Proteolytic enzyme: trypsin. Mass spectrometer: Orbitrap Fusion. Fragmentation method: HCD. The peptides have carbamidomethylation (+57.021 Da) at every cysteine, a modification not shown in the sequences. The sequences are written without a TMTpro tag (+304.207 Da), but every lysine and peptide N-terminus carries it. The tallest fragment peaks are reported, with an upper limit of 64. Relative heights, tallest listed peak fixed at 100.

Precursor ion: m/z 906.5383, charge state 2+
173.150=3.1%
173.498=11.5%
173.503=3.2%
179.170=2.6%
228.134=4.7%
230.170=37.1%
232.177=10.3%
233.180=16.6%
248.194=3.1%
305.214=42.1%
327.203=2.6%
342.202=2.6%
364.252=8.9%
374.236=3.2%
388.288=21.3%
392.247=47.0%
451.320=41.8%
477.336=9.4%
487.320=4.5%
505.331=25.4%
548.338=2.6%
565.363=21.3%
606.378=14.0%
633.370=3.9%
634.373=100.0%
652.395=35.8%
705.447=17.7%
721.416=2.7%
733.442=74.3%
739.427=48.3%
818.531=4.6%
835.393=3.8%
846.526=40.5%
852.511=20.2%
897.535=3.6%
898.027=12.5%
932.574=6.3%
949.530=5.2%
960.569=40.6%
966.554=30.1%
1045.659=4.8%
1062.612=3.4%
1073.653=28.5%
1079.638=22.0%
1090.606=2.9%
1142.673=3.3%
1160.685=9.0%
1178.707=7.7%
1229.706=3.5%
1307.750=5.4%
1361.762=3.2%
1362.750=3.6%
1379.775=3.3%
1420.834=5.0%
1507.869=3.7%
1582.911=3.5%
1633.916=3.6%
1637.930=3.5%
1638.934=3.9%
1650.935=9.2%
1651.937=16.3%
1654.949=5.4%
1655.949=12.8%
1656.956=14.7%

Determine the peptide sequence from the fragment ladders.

In neutral form, the 2+ precursor at m/z 906.5383 has a mass of 1811.062 Da.

The y-ion series, read from the C-terminus, with a start of 19.018 (water plus a proton):
y1 451.320: +432.302 = K(+304.21)
y2 565.363: +114.043 = N
y3 652.395: +87.032 = S
y4 739.427: +87.032 = S
y5 852.511: +113.084 = L/I
y6 966.554: +114.043 = N
y7 1079.638: +113.084 = L/I
y8 1178.707: +99.069 = V
y9 1307.750: +129.043 = E
y10 1420.834: +113.084 = L/I
Whole peptide (MH+) minus the last y ion: 391.24 = S with the terminal +304.21

b series from the N-terminal end, starting value H+ (1.007):
b1 392.247: +391.240 = S with the terminal +304.21
b2 505.331: +113.084 = L/I
b3 634.373: +129.042 = E
b4 733.442: +99.069 = V
b5 846.526: +113.084 = L/I
b6 960.569: +114.043 = N
b7 1073.653: +113.084 = L/I
b8 1160.685: +87.032 = S
b10 1361.762: +201.077 = possibly N + S
Going from the last b ion to the whole peptide (MH+ minus water): 432.30 = K(+304.21)

The sequence assigned to this spectrum is SLEVLNLSSNK, and its computed mass is 1811.065 Da. The masses do not tell L from I, so that choice is not read from the ladders.

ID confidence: very strong, 99%
Interpreted peaks: 634.373: b3, 733.442: b4, 739.427: y4, 392.247: b1, 305.214: whole tag, 451.320: y1, 960.569: b6, 846.526: b5, 652.395: y3, 966.554: y6, 1073.653: b7, 505.331: b2, 1079.638: y7, 565.363: y2, 852.511: y5, 705.447: a4, 606.378: a3, 898.027: p-NH3++, 477.336: a2, 1160.685: b8, 364.252: a1, 1178.707: y8, 932.574: a6, 1307.750: y9, 949.530: y6-NH3, 1420.834: y10, 1045.659: a7, 228.134: int(LN), 818.531: a5, 487.320: b2-H2O, 897.535: p-H2O++, 1229.706: b9-H2O, 1062.612: y7-NH3, 1142.673: b8-H2O, 1361.762: b10, 721.416: y4-H2O, 548.338: y2-NH3, 342.202: int(LEV), 327.203: int(VLN)